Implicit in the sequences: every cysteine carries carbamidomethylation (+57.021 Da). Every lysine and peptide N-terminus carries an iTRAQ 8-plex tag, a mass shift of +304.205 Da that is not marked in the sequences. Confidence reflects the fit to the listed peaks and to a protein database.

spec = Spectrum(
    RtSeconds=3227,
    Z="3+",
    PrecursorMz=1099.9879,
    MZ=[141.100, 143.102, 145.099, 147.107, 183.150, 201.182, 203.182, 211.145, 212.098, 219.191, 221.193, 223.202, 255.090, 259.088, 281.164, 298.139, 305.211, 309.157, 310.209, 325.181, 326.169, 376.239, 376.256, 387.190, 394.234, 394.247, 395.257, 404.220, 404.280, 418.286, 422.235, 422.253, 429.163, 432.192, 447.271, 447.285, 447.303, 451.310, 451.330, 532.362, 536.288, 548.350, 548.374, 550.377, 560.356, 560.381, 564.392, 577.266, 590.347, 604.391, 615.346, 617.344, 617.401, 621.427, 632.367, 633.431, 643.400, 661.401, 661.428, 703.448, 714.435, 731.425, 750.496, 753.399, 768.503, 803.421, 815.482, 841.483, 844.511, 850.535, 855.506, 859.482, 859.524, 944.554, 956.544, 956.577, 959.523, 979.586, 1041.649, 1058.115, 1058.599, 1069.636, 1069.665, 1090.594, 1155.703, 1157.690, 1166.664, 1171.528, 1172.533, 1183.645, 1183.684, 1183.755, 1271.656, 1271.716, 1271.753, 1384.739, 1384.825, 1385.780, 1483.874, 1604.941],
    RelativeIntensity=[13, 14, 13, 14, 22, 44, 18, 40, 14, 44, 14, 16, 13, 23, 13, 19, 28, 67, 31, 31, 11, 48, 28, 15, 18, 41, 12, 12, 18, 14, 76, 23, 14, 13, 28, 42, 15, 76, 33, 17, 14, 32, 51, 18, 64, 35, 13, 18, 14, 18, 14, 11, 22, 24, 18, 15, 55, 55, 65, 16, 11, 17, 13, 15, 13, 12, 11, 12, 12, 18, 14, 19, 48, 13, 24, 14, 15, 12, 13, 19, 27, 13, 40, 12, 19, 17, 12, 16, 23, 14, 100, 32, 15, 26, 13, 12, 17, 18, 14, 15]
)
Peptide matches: none found

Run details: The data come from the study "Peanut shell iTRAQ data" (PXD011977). Sample origin: Arachis hypogaea. Experimental condition: run type: fraction series; material: shell; extract: high-pH reversed-phase peptide fraction; itraq channels: mixed treatment conditions. The digesting enzyme was trypsin. The spectra were recorded on TripleTOF 5600.